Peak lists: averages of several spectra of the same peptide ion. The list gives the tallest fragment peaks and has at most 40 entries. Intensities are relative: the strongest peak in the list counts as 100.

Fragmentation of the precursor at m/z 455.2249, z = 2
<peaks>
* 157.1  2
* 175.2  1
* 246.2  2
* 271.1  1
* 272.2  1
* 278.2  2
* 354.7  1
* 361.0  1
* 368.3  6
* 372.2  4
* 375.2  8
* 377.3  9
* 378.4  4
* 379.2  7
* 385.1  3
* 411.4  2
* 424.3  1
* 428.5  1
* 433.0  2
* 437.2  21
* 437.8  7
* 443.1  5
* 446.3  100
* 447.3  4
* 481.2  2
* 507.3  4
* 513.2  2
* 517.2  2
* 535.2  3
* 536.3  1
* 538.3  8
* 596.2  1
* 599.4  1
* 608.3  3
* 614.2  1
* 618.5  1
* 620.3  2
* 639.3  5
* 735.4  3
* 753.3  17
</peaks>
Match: GVNTYEAR
Confidence: 0.99
Backbone bonds with an ion: 5 of 7
Fragment ions:
ion	m/z
y2	246.2
y3	375.2
y4	538.3
y5	639.3
y6	753.3
y6(2+)	377.3
b4	372.2
b5	535.2
b5-18	517.2
a5	507.3
precursor-18(2+)	446.3
b5 M+1	536.3

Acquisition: Sample from Rattus norvegicus. Fragmentation: CID. Low-resolution MS/MS; allow 0.5 m/z on fragment masses.